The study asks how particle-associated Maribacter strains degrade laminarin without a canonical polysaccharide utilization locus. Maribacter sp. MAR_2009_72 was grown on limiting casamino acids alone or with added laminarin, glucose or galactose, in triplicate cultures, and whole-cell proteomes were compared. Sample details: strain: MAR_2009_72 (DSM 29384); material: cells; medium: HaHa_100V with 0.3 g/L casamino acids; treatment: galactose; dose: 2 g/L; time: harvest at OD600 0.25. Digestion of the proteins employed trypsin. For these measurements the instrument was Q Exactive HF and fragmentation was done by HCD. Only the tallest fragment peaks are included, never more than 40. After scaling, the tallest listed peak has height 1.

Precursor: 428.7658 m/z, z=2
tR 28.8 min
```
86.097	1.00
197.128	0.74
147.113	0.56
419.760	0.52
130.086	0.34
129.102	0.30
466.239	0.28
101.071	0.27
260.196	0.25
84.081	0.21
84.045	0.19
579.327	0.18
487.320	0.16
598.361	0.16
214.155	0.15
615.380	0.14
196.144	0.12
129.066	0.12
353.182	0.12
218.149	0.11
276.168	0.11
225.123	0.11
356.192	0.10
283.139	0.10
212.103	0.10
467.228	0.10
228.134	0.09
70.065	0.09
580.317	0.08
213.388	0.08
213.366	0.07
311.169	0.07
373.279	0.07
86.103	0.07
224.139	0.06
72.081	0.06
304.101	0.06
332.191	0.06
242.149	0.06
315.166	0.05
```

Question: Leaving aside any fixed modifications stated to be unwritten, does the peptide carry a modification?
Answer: No modifications to list.

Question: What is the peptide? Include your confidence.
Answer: QIQNIIK - 0.98

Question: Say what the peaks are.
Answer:
147.113 → y1
260.196 → y2
373.279 → y3
487.320 → y4
615.380 → y5
242.149 → b2
129.102 → y1-H2O
130.086 → y1-NH3
224.139 → b2-H2O
225.123 → b2-NH3
353.182 → b3-NH3
466.239 → b4-H2O
467.228 → b4-NH3
579.327 → b5-H2O
101.071 → a1
214.155 → a2
419.760 → prec-H2O++
228.134 → internal NI
356.192 → internal IQN
84.045 → immonium Q-NH3
84.081 → immonium K-NH3
86.097 → immonium L/I

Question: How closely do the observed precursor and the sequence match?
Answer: Using the theoretical m/z of 428.7662, one obtains an error of -0.9 ppm.

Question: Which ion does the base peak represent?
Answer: What appears at m/z 86.097 is immonium L/I, namely the immonium ion of leucine or isoleucine.